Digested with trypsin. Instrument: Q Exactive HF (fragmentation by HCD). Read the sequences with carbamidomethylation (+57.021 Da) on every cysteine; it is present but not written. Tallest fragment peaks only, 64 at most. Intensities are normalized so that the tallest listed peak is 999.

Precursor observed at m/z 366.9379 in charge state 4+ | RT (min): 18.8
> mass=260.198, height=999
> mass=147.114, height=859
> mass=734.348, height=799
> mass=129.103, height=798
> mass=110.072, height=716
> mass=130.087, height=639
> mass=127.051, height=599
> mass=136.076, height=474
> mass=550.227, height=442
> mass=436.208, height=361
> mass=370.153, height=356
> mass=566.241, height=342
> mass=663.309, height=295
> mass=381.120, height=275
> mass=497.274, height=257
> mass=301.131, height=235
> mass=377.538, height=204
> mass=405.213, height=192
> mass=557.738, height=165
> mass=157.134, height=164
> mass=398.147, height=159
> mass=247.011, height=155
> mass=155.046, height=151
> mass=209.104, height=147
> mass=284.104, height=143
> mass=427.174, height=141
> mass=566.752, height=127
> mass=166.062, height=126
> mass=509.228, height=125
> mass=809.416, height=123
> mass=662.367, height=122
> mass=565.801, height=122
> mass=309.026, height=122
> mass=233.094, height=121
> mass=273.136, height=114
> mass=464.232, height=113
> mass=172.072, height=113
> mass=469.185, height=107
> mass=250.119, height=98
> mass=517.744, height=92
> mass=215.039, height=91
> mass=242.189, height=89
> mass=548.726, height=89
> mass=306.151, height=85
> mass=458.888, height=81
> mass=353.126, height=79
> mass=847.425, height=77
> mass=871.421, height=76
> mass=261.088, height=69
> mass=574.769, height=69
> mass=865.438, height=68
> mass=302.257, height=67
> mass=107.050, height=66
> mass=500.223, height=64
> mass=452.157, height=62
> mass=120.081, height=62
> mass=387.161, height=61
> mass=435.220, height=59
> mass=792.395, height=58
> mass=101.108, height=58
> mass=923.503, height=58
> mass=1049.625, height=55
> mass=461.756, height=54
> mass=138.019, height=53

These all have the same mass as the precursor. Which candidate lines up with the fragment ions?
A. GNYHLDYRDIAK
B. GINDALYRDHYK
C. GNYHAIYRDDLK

Choice C (GNYHAIYRDDLK). A count of matched b and y ions gives 5 for A, 1 for B and 9 for C.

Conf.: near certain
Assignments:
- K immonium, 101.108
- H immonium, 110.072
- y1-H2O, 129.103
- y1-NH3, 130.087
- Y immonium, 136.076
- y1, 147.114
- b2-NH3, 155.046
- b2, 172.072
- y2-H2O, 242.189
- y2, 260.198
- y9(3+), 377.538
- int RDD, 387.161
- y6(2+), 405.213
- y7(2+), 461.756
- y8(2+), 497.274
- int YRDD, 550.227
- y9(2+), 565.801
- y6-NH3, 792.395
- y6, 809.416